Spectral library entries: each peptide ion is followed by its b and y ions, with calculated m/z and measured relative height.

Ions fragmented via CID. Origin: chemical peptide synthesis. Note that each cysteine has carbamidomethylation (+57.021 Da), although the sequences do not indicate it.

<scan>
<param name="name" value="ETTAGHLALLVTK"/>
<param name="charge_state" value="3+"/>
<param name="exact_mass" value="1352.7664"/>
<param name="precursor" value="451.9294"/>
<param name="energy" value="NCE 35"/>
<moz>147.113 174.118 230.660 231.098 248.160 287.202 299.135 322.721 332.145 347.229 355.677 379.263 391.196 403.182 460.204 460.313 476.303 504.280 511.821 553.814 562.345 573.397 597.263 604.338 612.869 644.434 757.518 1022.636</moz>
<y>1 1 4 4 2 4 1 1 1 12 1 1 1 1 7 7 100 1 57 1 24 13 1 1 1 2 1 1</y>
<assignment>"y(1)" "y(3)²⁺" "y(4)²⁺" "b(2)" "y(2)" "y(5)²⁺" "b(6)²⁺" "y(6)²⁺" "b(3)" "y(3)" "b(7)²⁺" "y(7)²⁺" "b(8)²⁺" "b(4)" "b(5)" "y(4)" "y(9)²⁺" "b(10)²⁺" "y(10)²⁺" "b(11)²⁺" "y(11)²⁺" "y(5)" "b(6)" "b(12)²⁺" "y(12)²⁺" "y(6)" "y(7)" "y(10)"</assignment>
</scan>

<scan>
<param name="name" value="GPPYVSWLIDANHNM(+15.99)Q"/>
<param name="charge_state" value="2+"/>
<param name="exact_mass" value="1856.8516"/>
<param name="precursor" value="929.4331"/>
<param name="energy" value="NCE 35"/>
<moz>294.112 408.155 415.198 479.706 514.266 545.214 601.298 629.288 659.257 672.804 722.338 730.294 782.881 787.377 803.870 845.321 852.396 856.398 900.461 958.405 1013.545 1071.489 1128.572 1199.609 1257.568 1313.652 1344.600 1443.669 1450.711 1564.754 1606.732 1703.785 1711.790</moz>
<y>2 6 9 1 35 12 13 1 19 1 1 41 5 23 1 100 13 31 53 65 53 58 30 13 36 7 75 18 11 5 3 12 2</y>
<assignment>"y(2)" "y(3)" "b(4)" "y(8)²⁺" "b(5)" "y(4)" "b(6)" "y(10)²⁺" "y(5)" "y(11)²⁺" "y(12)²⁺" "y(6)" "b(14)²⁺" "b(7)" "y(13)²⁺" "y(7)" "y(14)²⁺" "b(15)²⁺" "b(8)" "y(8)" "b(9)" "y(9)" "b(10)" "b(11)" "y(10)" "b(12)" "y(11)" "y(12)" "b(13)" "b(14)" "y(13)" "y(14)" "b(15)"</assignment>
</scan>

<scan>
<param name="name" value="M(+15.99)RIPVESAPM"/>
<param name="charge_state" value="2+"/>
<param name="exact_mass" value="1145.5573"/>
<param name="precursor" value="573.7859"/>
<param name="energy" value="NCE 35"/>
<moz>247.111 304.144 307.178 318.148 371.699 405.180 415.215 417.228 450.734 499.260 500.268 514.281 534.223 613.349 633.291 730.344 742.392 829.424 843.428 900.461 997.514 999.529</moz>
<y>67 1 1 3 1 2 2 5 6 16 2 2 3 4 1 5 7 4 1 100 1 1</y>
<assignment>"y(2)" "b(2)" "b(5)²⁺" "y(3)" "b(6)²⁺" "y(4)" "b(7)²⁺" "b(3)" "b(8)²⁺" "b(9)²⁺" "y(9)²⁺" "b(4)" "y(5)" "b(5)" "y(6)" "y(7)" "b(6)" "b(7)" "y(8)" "b(8)" "b(9)" "y(9)"</assignment>
</scan>

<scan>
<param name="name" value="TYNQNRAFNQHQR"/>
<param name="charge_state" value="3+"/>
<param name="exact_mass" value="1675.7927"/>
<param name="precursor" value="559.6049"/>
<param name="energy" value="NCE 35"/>
<moz>175.119 220.622 265.118 284.651 303.178 341.673 379.161 389.186 415.207 424.704 440.236 450.725 498.238 507.220 528.776 568.295 585.797 619.289 621.263 649.827 682.338 687.819 706.848 751.848 777.364 788.380 829.406 848.401 900.443 995.469 1109.512 1237.571 1374.630</moz>
<y>2 1 6 1 3 2 1 1 1 1 5 1 1 3 6 2 8 2 1 11 6 2 100 3 1 8 2 3 1 1 1 1 1</y>
<assignment>"y(1)" "y(3)²⁺" "b(2)" "y(4)²⁺" "y(2)" "y(5)²⁺" "b(3)" "b(6)²⁺" "y(6)²⁺" "b(7)²⁺" "y(3)" "y(7)²⁺" "b(8)²⁺" "b(4)" "y(8)²⁺" "y(4)" "y(9)²⁺" "b(10)²⁺" "b(5)" "y(10)²⁺" "y(5)" "b(11)²⁺" "y(11)²⁺" "b(12)²⁺" "b(6)" "y(12)²⁺" "y(6)" "b(7)" "y(7)" "b(8)" "b(9)" "b(10)" "b(11)"</assignment>
</scan>

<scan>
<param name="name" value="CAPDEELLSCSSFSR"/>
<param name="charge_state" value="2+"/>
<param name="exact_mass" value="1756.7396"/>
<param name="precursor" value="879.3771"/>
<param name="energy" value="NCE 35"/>
<moz>262.151 329.128 409.219 444.155 472.219 496.251 573.197 583.283 593.282 702.240 715.317 743.314 763.843 799.362 815.324 830.346 928.408 943.430 1015.440 1056.514 1175.471 1185.557 1262.503 1314.599 1349.535 1429.626 1496.603 1526.679 1583.635</moz>
<y>1 1 6 1 1 6 2 10 1 4 2 18 100 3 14 56 24 24 8 14 4 8 3 4 3 1 2 21 2</y>
<assignment>"y(2)" "b(3)" "y(3)" "b(4)" "y(8)²⁺" "y(4)" "b(5)" "y(5)" "y(10)²⁺" "b(6)" "y(12)²⁺" "y(6)" "y(13)²⁺" "y(14)²⁺" "b(7)" "y(7)" "b(8)" "y(8)" "b(9)" "y(9)" "b(10)" "y(10)" "b(11)" "y(11)" "b(12)" "y(12)" "b(13)" "y(13)" "b(14)"</assignment>
</scan>